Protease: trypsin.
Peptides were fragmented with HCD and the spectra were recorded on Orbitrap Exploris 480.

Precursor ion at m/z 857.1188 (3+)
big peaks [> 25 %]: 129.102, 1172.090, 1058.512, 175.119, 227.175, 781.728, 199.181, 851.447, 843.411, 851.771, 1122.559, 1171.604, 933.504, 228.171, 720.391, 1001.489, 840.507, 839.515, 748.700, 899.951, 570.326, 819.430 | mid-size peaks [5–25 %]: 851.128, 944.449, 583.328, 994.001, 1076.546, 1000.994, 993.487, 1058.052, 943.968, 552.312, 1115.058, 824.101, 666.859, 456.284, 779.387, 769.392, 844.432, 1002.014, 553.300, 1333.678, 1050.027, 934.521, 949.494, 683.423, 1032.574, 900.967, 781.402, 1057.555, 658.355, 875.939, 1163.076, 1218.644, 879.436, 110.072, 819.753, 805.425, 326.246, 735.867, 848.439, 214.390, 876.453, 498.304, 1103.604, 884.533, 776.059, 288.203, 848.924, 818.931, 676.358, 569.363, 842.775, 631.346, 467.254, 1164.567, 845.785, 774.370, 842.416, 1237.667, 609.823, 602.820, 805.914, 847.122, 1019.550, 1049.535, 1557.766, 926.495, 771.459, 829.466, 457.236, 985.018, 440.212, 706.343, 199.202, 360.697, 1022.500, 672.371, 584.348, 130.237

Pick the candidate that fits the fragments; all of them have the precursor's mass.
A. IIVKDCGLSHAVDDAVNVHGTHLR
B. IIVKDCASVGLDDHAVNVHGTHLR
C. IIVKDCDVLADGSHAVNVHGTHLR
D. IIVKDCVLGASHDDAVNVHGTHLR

Pick D, IIVKDCVLGASHDDAVNVHGTHLR.

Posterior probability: 99%
Peak labels:
H immonium 110.072
y1 175.119
a2 199.181
b2 227.175
internal VK 228.171
y2 288.203
b3 326.246
y6^2 360.697
internal IVKD 456.284
y8^2 467.254
y10^2 552.312
b5 569.363
y5 583.328
y11^2 609.823
b6 672.371
b13^2 676.358
y6 720.391
y13^2 735.867
y21^3 748.700
b15^2 769.392
y14^2 779.387
y22^3 781.728
b16^2 818.931
y16^2 843.411
p-18^3 851.128
p-17^3 851.447
b17^2 875.939
b8 884.533
y17^2 899.951
y8 933.504
y18^2 949.494
b19-18^2 985.018
b19^2 994.001
y19^2 1000.994
y19^2 isotope 1001.489
b20^2 1022.500
y9 1032.574
y20^2 1058.512
y10 1103.604
y21^2 1122.559
y22-18^2 1163.076
y22^2 1172.090
y11 1218.644
y12 1333.678
y14 1557.766